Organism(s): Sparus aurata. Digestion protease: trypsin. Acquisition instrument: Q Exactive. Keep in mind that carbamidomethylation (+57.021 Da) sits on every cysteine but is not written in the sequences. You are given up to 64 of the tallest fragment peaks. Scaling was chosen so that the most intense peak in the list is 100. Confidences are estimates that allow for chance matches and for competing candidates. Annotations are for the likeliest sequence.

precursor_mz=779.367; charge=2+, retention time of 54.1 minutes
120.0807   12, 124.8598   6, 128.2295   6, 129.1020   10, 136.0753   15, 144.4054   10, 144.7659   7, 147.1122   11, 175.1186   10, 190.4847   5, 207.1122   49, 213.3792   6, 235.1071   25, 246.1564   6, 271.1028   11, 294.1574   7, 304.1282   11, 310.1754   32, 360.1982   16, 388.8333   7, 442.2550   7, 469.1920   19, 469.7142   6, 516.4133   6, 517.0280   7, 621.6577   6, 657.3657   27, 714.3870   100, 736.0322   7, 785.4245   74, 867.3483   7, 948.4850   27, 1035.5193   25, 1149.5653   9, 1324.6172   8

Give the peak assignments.
175.1186 [y1] | 246.1564 [y2] | 360.1982 [y3] | 657.3657 [y6] | 714.3870 [y7] | 785.4245 [y8] | 948.4850 [y9] | 1035.5193 [y10] | 1149.5653 [y11] | 235.1071 [b2] | 304.1282 [b3-H2O] | 207.1122 [a2] | 120.0807 [immonium F] | 136.0753 [immonium Y]

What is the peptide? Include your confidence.
SFSSNSYAGPSINAR
Probability: 99%

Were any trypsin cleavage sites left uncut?
Count: 0.

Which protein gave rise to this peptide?
Cytoskeletal type II keratin 8 (A0A1S6JYS2), residues 19 to 33 (not unique: other genes encoding it, 1).

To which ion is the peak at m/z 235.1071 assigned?
At m/z 235.1071: b2, corresponding to the first 2 residues (SF), charge 1+.

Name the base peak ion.
m/z 714.3870: y7, the last 7 residues (GPSINAR), charge 1+.